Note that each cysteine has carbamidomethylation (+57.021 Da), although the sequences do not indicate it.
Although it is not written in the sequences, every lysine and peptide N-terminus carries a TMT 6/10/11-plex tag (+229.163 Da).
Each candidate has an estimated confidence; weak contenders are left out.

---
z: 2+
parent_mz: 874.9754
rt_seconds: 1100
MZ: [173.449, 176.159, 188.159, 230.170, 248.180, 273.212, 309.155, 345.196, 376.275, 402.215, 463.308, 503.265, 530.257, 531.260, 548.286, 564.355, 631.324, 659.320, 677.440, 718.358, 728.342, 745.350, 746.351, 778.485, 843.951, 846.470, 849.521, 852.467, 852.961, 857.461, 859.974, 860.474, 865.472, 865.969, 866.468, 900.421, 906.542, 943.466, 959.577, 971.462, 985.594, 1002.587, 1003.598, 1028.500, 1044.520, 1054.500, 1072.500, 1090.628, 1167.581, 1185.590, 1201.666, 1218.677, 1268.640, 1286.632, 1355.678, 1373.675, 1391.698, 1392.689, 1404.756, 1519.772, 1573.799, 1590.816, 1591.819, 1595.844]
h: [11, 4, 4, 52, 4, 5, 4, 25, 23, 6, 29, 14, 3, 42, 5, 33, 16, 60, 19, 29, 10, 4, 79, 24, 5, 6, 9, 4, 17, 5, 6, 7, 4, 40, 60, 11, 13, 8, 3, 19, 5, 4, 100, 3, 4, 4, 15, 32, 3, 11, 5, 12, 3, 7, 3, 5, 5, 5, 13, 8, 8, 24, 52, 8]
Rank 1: DGEQSPGATLTSK
Reliability: secure, 99%
Modifications: only the fixed ones | Molecular formula: C68[13C]8H127N17[15N]2O27 | Explained intensity: 79% | Backbone bonds with an ion: 12 of 12 | Neutral mass: 1747.936 Da | Order not shown by the fragments: none
Matched peaks: 230.170 intact tag, 345.196 b1, 376.275 y1, 402.215 b2, 463.308 y2, 503.265 a3, 531.260 b3, 564.355 y3, 631.324 a4, 659.320 b4, 677.440 y4, 718.358 a5, 728.342 b5-H2O, 746.351 b5, 778.485 y5, 849.521 y6, 865.969 prec-H2O(2+), 866.468 prec-NH3(2+), 900.421 b7, 906.542 y7, 943.466 a8, 971.462 b8, 985.594 y8-H2O, 1003.598 y8, 1044.520 a9, 1054.500 b9-H2O, 1072.500 b9, 1090.628 y9, 1167.581 b10-H2O, 1185.590 b10, 1201.666 y10-NH3, 1218.677 y10, 1268.640 b11-H2O, 1286.632 b11, 1355.678 b12-H2O, 1373.675 b12, 1404.756 y12

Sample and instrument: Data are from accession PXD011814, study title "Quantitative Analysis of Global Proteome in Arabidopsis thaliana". Organism(s): Arabidopsis thaliana. Recorded for this sample: material: seedling. For digestion, trypsin was used. Mass spectrometer Q Exactive, fragmentation HCD.